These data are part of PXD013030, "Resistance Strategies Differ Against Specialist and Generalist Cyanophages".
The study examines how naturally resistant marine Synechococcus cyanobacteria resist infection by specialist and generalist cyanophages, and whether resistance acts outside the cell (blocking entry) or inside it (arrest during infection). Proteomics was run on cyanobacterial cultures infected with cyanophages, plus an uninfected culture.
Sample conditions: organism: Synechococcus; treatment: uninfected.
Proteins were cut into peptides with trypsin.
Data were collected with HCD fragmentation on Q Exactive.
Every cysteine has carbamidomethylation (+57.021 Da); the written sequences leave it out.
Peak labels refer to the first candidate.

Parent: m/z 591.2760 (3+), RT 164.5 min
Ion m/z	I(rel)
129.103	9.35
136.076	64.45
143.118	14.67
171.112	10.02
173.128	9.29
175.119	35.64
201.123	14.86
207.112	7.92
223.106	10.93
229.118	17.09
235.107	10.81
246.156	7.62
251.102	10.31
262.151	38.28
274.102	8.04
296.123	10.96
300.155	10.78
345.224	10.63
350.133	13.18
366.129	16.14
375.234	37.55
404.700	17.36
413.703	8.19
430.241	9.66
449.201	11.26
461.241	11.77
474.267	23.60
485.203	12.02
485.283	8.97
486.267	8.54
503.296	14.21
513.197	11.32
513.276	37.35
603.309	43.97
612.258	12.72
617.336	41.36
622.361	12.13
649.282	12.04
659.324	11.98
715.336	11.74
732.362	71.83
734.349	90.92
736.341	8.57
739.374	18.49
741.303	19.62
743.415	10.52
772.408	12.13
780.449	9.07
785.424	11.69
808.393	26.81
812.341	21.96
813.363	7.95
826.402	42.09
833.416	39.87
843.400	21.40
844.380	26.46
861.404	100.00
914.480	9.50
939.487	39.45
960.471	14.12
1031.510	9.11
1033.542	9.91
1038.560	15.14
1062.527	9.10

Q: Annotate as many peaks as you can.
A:
mz,ion
136.076,immonium Y
143.118,internal AV-CO
171.112,internal AV
173.128,internal IS-CO
175.119,y1
201.123,internal IS
223.106,a2
229.118,internal VE
251.102,b2
262.151,y2
300.155,internal VEA
350.133,internal SDF
366.129,b3
375.234,y3
449.201,internal SDFV
485.203,a4
485.283,y4-H2O
486.267,y4-NH3
503.296,y4
513.197,b4
617.336,y5
715.336,y6-NH3
732.362,y6
741.303,b6
812.341,b7
843.400,y7-H2O
844.380,y7-NH3
861.404,y7
960.471,y8
1031.510,y9

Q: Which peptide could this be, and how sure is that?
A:
1. YSDFVEAVEDNQISR, very high
Probably mixed in: RENLPESLVMEEVAR, charge 3, m/z 591.30; its peaks: y2 246.156, y3 345.224, y4 474.267, b4 513.276, y5 603.309, y6 734.349, b6 739.374, b7 826.402, y7 833.416, b8 939.487, b9 1038.560